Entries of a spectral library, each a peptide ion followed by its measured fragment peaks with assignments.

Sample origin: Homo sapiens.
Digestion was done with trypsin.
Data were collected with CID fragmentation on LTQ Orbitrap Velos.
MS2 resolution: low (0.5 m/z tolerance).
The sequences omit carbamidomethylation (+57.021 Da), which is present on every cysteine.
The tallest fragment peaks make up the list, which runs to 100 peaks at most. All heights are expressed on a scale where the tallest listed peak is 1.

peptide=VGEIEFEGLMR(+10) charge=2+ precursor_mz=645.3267
243.21:0.11
286.15:0.17 [b3]
314.29:0.10
316.20:0.08 [y2]
371.24:0.08 [a4]
399.30:0.10 [b4]
429.29:0.11 [y3]
482.16:0.07
483.23:0.07
485.25:0.13
486.22:0.44 [y4]
487.21:0.15 [y4 iso1]
500.31:0.08 [a5]
501.17:0.09
502.27:0.08
508.15:0.09
528.29:0.09 [b5]
531.45:0.09
532.26:0.12
537.35:0.07
545.03:0.08
555.35:0.09
558.20:0.08
573.01:0.07
580.41:0.08
584.49:0.08
586.46:0.10
592.34:0.10
594.52:0.07
595.32:0.12
596.20:0.10
597.29:0.07
598.37:0.10
600.32:0.09
601.42:0.08
602.50:0.10
603.62:0.09
604.36:0.09
606.30:0.09
607.42:0.12
609.58:0.15
610.25:0.11
611.37:0.11
612.49:0.11
613.45:0.15
614.40:0.25
615.29:0.49 [y5]
616.30:0.19 [y5 iso1]
617.47:0.15
618.35:0.08
675.41:0.09 [b6]
705.42:0.11
709.31:0.08
710.20:0.08
714.38:0.19
715.45:0.11
716.30:0.09
718.58:0.07
724.10:0.07
728.95:0.07
731.17:0.09
733.88:0.08
740.61:0.08
748.56:0.07
754.49:0.10
755.55:0.07
760.17:0.12
761.39:0.21
762.36:0.98 [y6]
763.38:0.27 [y6 iso1]
766.46:0.08
777.46:0.08
778.50:0.10
786.29:0.10 [b7-H2O]
787.55:0.09
793.58:0.07
800.33:0.08
804.36:0.10 [b7]
811.47:0.07
832.48:0.07
841.59:0.08
842.50:0.10
853.49:0.07
861.44:0.22 [b8]
862.44:0.17
863.53:0.09
873.46:0.21
874.43:0.14
875.59:0.11
890.42:0.16
891.39:1.00 [y7]
892.39:0.47 [y7 iso1]
974.48:0.15 [b9]
975.46:0.11 [b9 iso1]
1004.42:0.34 [y8]
1005.48:0.13 [y8 iso1]
1045.52:0.11
1046.56:0.12
1190.54:0.08 [y10]
1191.65:0.10
Certainty: near certain, 99%

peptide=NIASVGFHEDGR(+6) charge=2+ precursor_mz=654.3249
200.09:0.07 [a2]
228.08:0.07 [b2]
238.08:0.14 [y2]
240.09:0.04
268.19:0.02
281.22:0.02
282.25:0.02
299.19:0.04 [b3]
304.20:0.02
332.27:0.17
353.26:0.06
368.21:0.04 [b4-H2O]
386.36:0.04
396.28:0.03
412.24:0.05
432.33:0.04
450.18:0.02
461.84:0.06
467.09:0.07
482.23:0.07 [y4]
483.28:0.03 [y4 iso1]
487.38:0.03
489.19:0.11
505.09:0.06
505.90:0.04
511.20:0.02
516.84:0.04
525.26:0.02 [b6-NH3]
530.99:0.13
531.84:0.10
533.13:0.02
540.77:0.42 [y10(2+)]
541.85:0.03
545.33:0.02
553.82:0.04
558.29:0.02
559.40:0.03
562.71:0.25
588.48:0.03
593.38:0.05
597.32:0.06
599.96:0.02
601.37:0.03
602.40:0.08
607.06:0.03
607.71:0.02
608.83:0.04
612.61:0.05
613.87:0.03
615.08:0.04
616.12:0.02
619.23:0.27 [y5]
620.47:0.06
621.44:0.23
622.60:0.15
623.50:0.03
624.81:0.02
626.59:0.02
627.74:0.02
628.99:0.03
694.34:0.06
751.35:0.17
752.39:0.03
766.28:0.19 [y6]
767.38:0.07 [y6 iso1]
773.11:0.02
778.28:0.03
822.56:0.05
823.34:0.67 [y7]
824.28:0.23 [y7 iso1]
825.37:0.05
826.47:0.04
827.54:0.02
831.93:0.02
833.08:0.02
843.38:0.06
844.32:0.02
877.25:0.03
880.35:0.04
922.35:0.14 [y8]
923.35:0.09 [y8 iso1]
924.40:0.02
955.36:0.03 [b9]
956.34:0.02 [b9 iso1]
960.26:0.02
977.33:1.00
978.39:0.24
1009.39:0.20 [y9]
1010.37:0.12 [y9 iso1]
1011.45:0.03
1053.37:0.02 [b10-NH3]
1062.41:0.03 [y10-H2O]
1063.40:0.03 [y10-NH3]
1070.37:0.14 [b10]
1071.34:0.06 [b10 iso1]
1072.47:0.05
1080.39:0.33 [y10]
1081.37:0.18 [y10 iso1]
1082.36:0.05
1124.40:0.08
Certainty: near certain, 99%

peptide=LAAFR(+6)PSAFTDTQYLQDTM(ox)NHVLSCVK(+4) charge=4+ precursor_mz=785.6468
497.21:0.07 [y4]
565.30:0.12 [b5]
566.32:0.08
569.97:0.07
577.45:0.07
592.26:0.07
604.93:0.16
605.68:0.08
613.21:0.10
619.00:0.12
621.28:0.15
642.52:0.17
643.38:0.18
653.45:0.16
662.15:0.23
663.03:0.16
670.10:0.21
671.06:0.11
678.71:0.09
679.35:0.07
685.49:0.12
689.63:0.09
697.78:0.11
698.43:0.15
700.59:0.08
706.82:0.14 [b13(2+)]
707.57:0.08
713.51:0.07
714.69:0.11
717.09:0.08
718.03:0.41
719.01:0.25
724.44:0.08
725.46:0.13
726.50:0.43 [y12(2+)]
727.59:0.12
728.54:0.08
733.66:0.14
744.26:0.08
745.35:0.14
747.52:0.08
749.73:0.10
750.89:0.63
752.01:0.15
755.19:0.18
813.53:0.07
820.49:0.10 [b8]
824.63:0.07
831.38:0.07
832.62:0.18
841.19:0.20
842.06:0.18
843.08:0.10
845.15:0.13 [b15(2+)]
855.70:0.19
856.64:0.13
859.39:0.07
863.42:0.09
864.59:1.00 [y14(2+)]
865.54:0.52
866.49:0.08
893.27:0.10
897.73:0.13
898.49:0.15
899.37:0.08
920.04:0.18
921.20:0.11
928.34:0.12 [y15(2+)]
929.04:0.14
955.33:0.07
959.64:0.12
961.29:0.08
962.93:0.16
966.66:0.08 [b17(2+)]
967.44:0.18 [b9]
968.53:0.15
974.04:0.09
974.99:0.09
976.72:0.08
978.89:0.15 [y16(2+)]
980.01:0.24
981.00:0.24
982.79:0.08
985.63:0.37
986.50:0.75
999.50:0.08
1003.70:0.12
1009.96:0.21
1011.04:0.08
1026.16:0.08
1036.52:0.09 [y17(2+)]
1058.76:0.09
1059.57:0.12
1068.54:0.21 [b10]
1069.58:0.10 [b10 iso1]
1077.54:0.12
1083.41:0.08
1087.23:0.11 [y18(2+)]
1115.15:0.12
1183.54:0.08 [b11]
Certainty: near certain, 99%